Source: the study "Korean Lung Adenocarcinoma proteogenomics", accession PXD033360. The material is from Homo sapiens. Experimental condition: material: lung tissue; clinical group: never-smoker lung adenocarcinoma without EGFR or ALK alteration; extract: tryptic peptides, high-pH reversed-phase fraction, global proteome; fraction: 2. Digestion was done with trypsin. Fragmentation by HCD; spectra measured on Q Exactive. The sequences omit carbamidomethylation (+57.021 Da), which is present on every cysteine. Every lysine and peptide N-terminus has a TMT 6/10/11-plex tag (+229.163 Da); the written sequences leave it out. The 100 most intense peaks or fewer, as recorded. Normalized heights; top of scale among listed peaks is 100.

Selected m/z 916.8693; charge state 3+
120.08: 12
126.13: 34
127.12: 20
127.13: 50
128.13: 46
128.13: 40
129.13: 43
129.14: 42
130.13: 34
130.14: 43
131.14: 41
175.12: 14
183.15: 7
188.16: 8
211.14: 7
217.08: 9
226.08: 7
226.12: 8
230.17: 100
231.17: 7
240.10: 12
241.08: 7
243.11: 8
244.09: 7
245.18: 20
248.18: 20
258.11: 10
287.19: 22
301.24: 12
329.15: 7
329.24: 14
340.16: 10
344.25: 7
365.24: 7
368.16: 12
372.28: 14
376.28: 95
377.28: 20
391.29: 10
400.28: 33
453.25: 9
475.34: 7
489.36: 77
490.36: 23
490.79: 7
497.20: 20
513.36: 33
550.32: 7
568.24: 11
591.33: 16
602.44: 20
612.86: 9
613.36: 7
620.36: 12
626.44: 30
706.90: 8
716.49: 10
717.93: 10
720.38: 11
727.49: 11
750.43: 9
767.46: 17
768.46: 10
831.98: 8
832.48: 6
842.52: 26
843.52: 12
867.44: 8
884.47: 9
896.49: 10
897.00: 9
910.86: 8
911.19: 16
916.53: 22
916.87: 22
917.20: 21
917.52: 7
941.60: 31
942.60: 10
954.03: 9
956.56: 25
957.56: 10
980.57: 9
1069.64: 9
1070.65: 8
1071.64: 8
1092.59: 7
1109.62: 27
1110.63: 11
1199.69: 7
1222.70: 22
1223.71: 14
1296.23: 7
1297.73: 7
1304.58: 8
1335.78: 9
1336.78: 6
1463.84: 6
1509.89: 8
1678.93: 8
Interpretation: none found
Neutral mass: 2747.586 Da